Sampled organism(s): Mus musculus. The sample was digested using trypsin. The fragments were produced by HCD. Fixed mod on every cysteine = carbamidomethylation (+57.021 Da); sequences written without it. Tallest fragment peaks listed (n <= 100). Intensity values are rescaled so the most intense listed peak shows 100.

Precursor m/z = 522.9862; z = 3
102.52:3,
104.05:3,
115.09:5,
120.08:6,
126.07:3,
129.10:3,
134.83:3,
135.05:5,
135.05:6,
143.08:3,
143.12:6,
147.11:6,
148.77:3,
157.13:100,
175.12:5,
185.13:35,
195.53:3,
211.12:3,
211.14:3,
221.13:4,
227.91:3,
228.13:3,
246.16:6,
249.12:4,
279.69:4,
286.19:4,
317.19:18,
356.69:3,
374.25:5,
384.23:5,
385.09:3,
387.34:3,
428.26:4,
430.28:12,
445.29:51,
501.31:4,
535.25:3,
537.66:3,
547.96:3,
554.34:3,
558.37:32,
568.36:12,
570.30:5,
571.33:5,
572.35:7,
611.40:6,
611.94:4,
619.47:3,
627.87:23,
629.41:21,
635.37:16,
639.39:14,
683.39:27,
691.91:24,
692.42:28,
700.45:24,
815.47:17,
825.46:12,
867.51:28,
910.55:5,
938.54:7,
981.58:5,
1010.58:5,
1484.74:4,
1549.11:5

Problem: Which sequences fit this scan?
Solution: ALLNRAIDAALAARK (prob. 99%)

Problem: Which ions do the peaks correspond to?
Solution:
ion	m/z
AA-CO internal	115.09
y1-H2O	129.10
AA internal	143.08
y1	147.11
a2	157.13
b2	185.13
LN internal	228.13
y5++	279.69
y2-NH3	286.19
y3	374.25
LNR internal	384.23
y4-NH3	428.26
y4	445.29
y5	558.37
b5	568.36
a6	611.40
y6	629.41
y12++	635.37
b6	639.39
y13++	691.91
y13++ M+1	692.42
y7	700.45
y8	815.47
b8	867.51
y9-H2O	910.55
b9	938.54
y10-H2O	981.58

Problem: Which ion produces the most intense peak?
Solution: m/z 157.13 is due to a2, that is, the first 2 residues (AL), charge 1+, minus CO.

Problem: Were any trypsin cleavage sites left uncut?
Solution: Uncut after R5 and R14; total 2.